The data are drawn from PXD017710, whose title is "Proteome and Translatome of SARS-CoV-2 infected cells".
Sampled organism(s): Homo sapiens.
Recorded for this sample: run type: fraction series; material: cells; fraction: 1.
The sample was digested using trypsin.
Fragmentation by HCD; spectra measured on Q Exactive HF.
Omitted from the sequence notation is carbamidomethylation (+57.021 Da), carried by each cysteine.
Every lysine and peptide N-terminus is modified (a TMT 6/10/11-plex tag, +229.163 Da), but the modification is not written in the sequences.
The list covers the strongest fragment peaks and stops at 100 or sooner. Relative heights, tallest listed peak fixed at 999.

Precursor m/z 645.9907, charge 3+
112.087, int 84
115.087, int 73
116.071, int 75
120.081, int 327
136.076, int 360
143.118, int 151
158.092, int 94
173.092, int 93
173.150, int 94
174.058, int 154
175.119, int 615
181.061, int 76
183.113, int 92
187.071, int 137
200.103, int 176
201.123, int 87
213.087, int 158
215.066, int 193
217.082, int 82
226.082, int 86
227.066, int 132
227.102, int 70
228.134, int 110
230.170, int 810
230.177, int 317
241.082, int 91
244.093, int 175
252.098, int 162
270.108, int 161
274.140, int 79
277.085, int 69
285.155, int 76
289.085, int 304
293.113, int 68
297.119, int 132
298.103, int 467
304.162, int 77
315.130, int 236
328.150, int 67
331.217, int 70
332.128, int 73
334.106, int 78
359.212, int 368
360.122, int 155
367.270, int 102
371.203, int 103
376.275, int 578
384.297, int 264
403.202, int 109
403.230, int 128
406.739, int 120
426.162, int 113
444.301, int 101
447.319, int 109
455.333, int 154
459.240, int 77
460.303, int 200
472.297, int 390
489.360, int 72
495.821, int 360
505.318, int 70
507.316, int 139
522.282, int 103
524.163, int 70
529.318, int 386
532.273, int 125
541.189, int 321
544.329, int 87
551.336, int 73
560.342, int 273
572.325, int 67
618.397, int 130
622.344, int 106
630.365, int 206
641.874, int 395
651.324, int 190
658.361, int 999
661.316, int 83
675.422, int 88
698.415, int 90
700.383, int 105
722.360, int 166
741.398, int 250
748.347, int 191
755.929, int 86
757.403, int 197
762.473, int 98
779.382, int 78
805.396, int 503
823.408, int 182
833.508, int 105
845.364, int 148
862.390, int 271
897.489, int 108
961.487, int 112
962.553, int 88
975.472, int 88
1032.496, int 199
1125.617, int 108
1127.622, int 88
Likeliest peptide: EIGEM(ox)VGLNSEEVER
Estimated confidence: 0.99
Other possibilities: nothing close
Modified residues: oxidation on M5; Formula: C77[13C]4H135N20[15N]O31S; Theoretical neutral mass: 1934.9458 Da; Error: +2.3 ppm; Explained intensity: 37%; Cleavages seen: 14 of 14; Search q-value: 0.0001; Species: Homo sapiens; Stretches of unproven order: none
Fragment matches: 175.119 -> y1; 304.162 -> y2; 403.230 -> y3; 532.273 -> y4; 661.316 -> y5; 748.347 -> y6; 862.390 -> y7; 975.472 -> y8; 1032.496 -> y9; 359.212 -> b1; 472.297 -> b2; 529.318 -> b3; 658.361 -> b4; 805.396 -> b5; 961.487 -> b7; 158.092 -> y1-NH3; 845.364 -> y7-NH3; 741.398 -> b5-CH4SO; 897.489 -> b7-CH4SO; 331.217 -> a1; 444.301 -> a2; 630.365 -> a4; 285.155 -> int(GLN); 334.106 -> int(GEM(ox)); 112.087 -> immonium R-NH3; 230.170 -> tag ion